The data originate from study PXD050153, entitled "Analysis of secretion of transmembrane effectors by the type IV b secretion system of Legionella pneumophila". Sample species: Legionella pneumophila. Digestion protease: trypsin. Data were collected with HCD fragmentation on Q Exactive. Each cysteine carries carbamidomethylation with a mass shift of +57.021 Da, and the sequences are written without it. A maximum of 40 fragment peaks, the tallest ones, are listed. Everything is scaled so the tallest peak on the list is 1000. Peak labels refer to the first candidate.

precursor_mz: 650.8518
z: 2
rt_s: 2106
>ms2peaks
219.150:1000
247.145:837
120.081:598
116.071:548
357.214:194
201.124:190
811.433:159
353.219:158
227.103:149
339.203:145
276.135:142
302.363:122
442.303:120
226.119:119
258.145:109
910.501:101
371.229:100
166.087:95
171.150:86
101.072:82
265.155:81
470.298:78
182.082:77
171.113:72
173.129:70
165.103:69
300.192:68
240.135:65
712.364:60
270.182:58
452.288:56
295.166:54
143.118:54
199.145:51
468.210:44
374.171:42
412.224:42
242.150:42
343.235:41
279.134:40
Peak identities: [(116.071, "y_1 +P"), (199.145, "b_2 +VV"), (811.433, "b_8"), (910.501, "b_9 +V"), (226.119, "y_2-H2O"), (227.103, "y_2-NH3"), (374.171, "y_3-NH3"), (171.150, "a_2"), (101.072, "imm. Q"), (120.081, "imm. F")]
Top hit: VVGGIQQEVFQP
Match probability: 0.85
Formula: C59H93N15O18 | Theoretical neutral mass: 1299.6823 Da | Mass error: +5.2 ppm | Share of listed intensity explained: 31% | Bond coverage: 4 of 11 | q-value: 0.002 | Termini: one end was not made by the enzyme | Residues whose order the peaks leave open: G3-E8, F10-Q11